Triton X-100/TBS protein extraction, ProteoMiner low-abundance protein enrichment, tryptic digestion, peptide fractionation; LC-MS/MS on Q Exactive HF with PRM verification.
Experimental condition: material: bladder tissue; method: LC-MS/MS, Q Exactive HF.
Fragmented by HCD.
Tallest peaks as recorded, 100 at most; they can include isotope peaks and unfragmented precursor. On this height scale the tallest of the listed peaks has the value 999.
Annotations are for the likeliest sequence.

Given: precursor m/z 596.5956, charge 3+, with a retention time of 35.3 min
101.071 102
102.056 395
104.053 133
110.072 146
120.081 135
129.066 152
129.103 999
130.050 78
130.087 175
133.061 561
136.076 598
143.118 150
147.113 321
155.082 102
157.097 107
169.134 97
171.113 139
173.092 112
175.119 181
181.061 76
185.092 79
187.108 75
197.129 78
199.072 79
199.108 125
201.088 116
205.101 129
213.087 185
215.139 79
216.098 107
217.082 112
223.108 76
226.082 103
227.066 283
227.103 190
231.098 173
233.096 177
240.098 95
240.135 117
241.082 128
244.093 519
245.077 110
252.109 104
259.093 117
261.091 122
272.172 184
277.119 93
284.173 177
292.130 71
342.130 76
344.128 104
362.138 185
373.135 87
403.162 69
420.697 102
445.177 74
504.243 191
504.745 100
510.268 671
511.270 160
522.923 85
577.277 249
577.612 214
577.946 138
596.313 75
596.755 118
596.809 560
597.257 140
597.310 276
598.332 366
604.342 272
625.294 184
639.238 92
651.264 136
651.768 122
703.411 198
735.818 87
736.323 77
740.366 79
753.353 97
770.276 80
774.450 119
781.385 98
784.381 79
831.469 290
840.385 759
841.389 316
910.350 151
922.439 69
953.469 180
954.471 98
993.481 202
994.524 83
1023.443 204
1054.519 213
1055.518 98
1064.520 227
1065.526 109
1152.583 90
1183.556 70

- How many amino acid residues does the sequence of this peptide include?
  Residues: 15.

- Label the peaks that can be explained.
  101.071 = immonium Q, 102.056 = immonium E, 104.053 = immonium M, 110.072 = immonium H, 129.103 = y1-H2O, 130.087 = y1-NH3, 147.113 = y1, 216.098 = a2, 226.082 = b2-H2O, 227.066 = b2-NH3, 244.093 = b2, 284.173 = y2, 342.130 = DPE internal, 344.128 = ETM-H2O internal, 362.138 = ETM internal, 373.135 = b3, 420.697 = y7++, 510.268 = y4, 511.270 = y4 isotope, 625.294 = y5, 753.353 = y6, 840.385 = y7, 841.389 = y7 isotope, 953.469 = y8, 954.471 = y8 isotope, 1054.519 = y9, 1055.518 = y9 isotope, 1183.556 = y10

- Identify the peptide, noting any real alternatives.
  #1 DQETMETISQDPEHK: 0.99

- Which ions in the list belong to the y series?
  y1, y2, y4, y5, y6, y7, y8, y9 and y10.

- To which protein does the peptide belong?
  tRNA (adenine(58)-N(1))-methyltransferase non-catalytic subunit TRM6 (TRMT6, Q9UJA5), residues 317 to 331.